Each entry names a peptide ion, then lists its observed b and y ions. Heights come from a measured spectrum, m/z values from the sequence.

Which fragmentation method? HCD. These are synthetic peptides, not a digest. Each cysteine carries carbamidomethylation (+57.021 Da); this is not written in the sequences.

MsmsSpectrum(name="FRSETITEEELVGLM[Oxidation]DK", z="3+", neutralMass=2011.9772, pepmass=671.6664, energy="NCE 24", msms=[(579.281,100,"y5"),(678.349,60,"y6"),(611.783,40,"b10^2"),(1222.559,24,"b10"),(668.325,23,"b11^2"),(791.433,22,"y7"),(734.383,19,"b6"),(522.259,14,"y4"),(547.262,13,"b9^2"),(920.476,12,"y8"),(964.473,12,"b8"),(835.431,11,"b7"),(409.175,10,"y3"),(1335.643,8,"b11"),(621.299,7,"b5"),(1093.516,7,"b9"),(418.219,6,"b7^2"),(482.740,6,"b8^2"),(717.859,6,"b12^2"),(1049.518,6,"y9"),(262.140,5,"y2"),(339.678,5,"y6^2"),(396.220,5,"y7^2"),(640.308,4,"y11^2"),(746.370,4,"b13^2"),(147.113,3,"y1"),(1178.561,3,"y10"),(1279.609,3,"y11"),(520.251,1,"b4"),(525.263,1,"y9^2")])

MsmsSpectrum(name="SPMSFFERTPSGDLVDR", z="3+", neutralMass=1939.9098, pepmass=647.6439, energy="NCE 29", msms=[(813.400,100,"y14^2"),(878.920,63,"y15^2"),(769.884,41,"y13^2"),(696.349,36,"y12^2"),(185.092,16,"b2"),(622.815,11,"y11^2"),(175.119,8,"y1"),(502.298,8,"y4"),(858.432,8,"y8"),(558.294,7,"y10^2"),(316.133,6,"b3"),(403.165,6,"b4"),(927.446,6,"y16^2"),(429.719,4,"y8^2"),(761.379,4,"y7"),(542.250,3,"b9^2"),(674.347,3,"y6"),(1083.493,2,"b9")])

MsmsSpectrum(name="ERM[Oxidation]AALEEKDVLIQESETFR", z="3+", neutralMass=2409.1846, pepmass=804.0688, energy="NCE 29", msms=[(896.411,100,"y7"),(1009.495,95,"y8"),(595.280,69,"b10^2"),(1122.579,54,"y9"),(768.352,46,"y6"),(644.814,40,"b11^2"),(639.310,31,"y5"),(946.430,31,"b8"),(817.387,29,"b7"),(688.345,25,"b6"),(701.356,24,"b12^2"),(1336.674,20,"y11"),(1221.647,18,"y10"),(757.898,16,"b13^2"),(575.261,11,"b5"),(175.119,5,"y1"),(423.235,5,"y3"),(797.410,5,"y13^2"),(886.448,5,"b15^2"),(286.151,4,"b2"),(552.278,4,"y4"),(821.927,4,"b14^2"),(1189.552,4,"b10"),(504.223,3,"b4"),(505.251,3,"y8^2"),(537.766,3,"b9^2"),(732.888,3,"y12^2"),(1074.525,3,"b9"),(1288.620,3,"b11")])

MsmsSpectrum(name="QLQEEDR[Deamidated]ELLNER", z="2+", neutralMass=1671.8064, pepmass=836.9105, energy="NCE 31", msms=[(418.204,100,"y3"),(773.415,95,"y6"),(531.289,89,"y4"),(644.373,83,"y5"),(242.150,50,"b2"),(1045.527,32,"y8"),(304.162,28,"y2"),(370.208,28,"b3"),(175.119,27,"y1"),(930.500,24,"y7"),(1174.570,23,"y9"),(1303.612,22,"y10"),(1431.671,15,"y11"),(499.251,8,"b4"),(628.294,4,"b5"),(743.321,3,"b6"),(716.339,1,"y11^2"),(772.881,1,"y12^2")])

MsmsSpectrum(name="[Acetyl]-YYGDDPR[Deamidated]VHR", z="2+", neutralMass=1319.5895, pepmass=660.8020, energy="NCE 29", msms=[(558.265,100,"y9^2"),(665.384,93,"y5"),(952.460,53,"y8"),(312.178,46,"y2"),(333.196,46,"y5^2"),(369.145,34,"b2"),(411.246,32,"y3"),(175.119,30,"y1"),(476.733,24,"y8^2"),(780.411,15,"y6"),(390.709,14,"y6^2"),(895.438,14,"y7"),(1115.523,12,"y9"),(426.166,11,"b3"),(448.223,8,"y7^2"),(568.331,3,"y4")])

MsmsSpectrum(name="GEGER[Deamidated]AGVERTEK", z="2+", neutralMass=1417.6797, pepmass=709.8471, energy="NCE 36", msms=[(889.474,100,"y8"),(818.437,78,"y7"),(187.071,51,"b2"),(244.093,24,"b3"),(662.347,20,"y5"),(373.135,16,"b4"),(533.304,13,"y4"),(147.113,10,"y1"),(445.241,6,"y8^2"),(1046.559,6,"y9"),(616.815,5,"y11^2"),(377.203,4,"y3"),(409.722,3,"y7^2"),(523.783,3,"y9^2"),(276.155,2,"y2")])

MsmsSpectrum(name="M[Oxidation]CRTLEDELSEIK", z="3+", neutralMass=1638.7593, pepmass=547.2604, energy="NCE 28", msms=[(833.425,100,"y7"),(589.356,79,"y5"),(476.271,78,"y4"),(260.197,49,"y2"),(962.468,49,"y8"),(718.398,38,"y6"),(404.178,34,"b6^2"),(461.691,34,"b7^2"),(147.113,33,"y1"),(678.306,28,"b5"),(1051.418,26,"b8"),(283.115,25,"b4^2"),(565.222,23,"b4"),(746.869,14,"y12^2"),(538.280,10,"y9^2"),(807.349,10,"b6"),(666.854,9,"y11^2"),(922.376,8,"b7")])

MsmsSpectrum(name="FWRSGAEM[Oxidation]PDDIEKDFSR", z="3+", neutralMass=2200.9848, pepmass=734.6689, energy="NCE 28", msms=[(611.291,100,"y10^2"),(781.384,76,"y6"),(981.425,72,"b8"),(834.389,66,"b7"),(1221.575,54,"y10"),(409.219,45,"y3"),(652.341,39,"y5"),(505.251,37,"y8^2"),(524.246,34,"y4"),(447.738,31,"y7^2"),(326.674,27,"y5^2"),(894.468,27,"y7"),(491.216,26,"b8^2"),(1009.495,14,"y8"),(1308.531,14,"b11"),(654.769,13,"b11^2"),(175.119,11,"y1"),(417.698,9,"b7^2"),(705.347,8,"b6"),(897.394,8,"b15^2")])

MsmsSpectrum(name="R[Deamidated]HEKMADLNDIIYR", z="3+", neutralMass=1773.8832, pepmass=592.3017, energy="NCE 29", msms=[(451.266,100,"y3"),(793.420,90,"y6"),(679.377,89,"y5"),(564.350,67,"y4"),(606.277,36,"b10^2"),(809.406,35,"y13^2"),(338.182,30,"y2"),(740.877,26,"y12^2"),(435.200,22,"b7^2"),(906.504,22,"y7"),(175.119,14,"y1"),(491.742,13,"b8^2"),(869.393,13,"b7"),(1021.531,12,"y8"),(676.356,9,"y11^2"),(754.366,9,"b6"),(800.893,8,"b13^2"),(1092.568,8,"y9"),(295.151,7,"b2"),(377.687,6,"b6^2"),(662.819,6,"b11^2"),(424.194,5,"b3"),(982.477,5,"b8"),(1223.609,5,"y10"),(548.764,4,"b9^2"),(397.214,2,"y6^2"),(453.756,2,"y7^2"),(552.289,2,"b4"),(282.679,1,"y4^2")])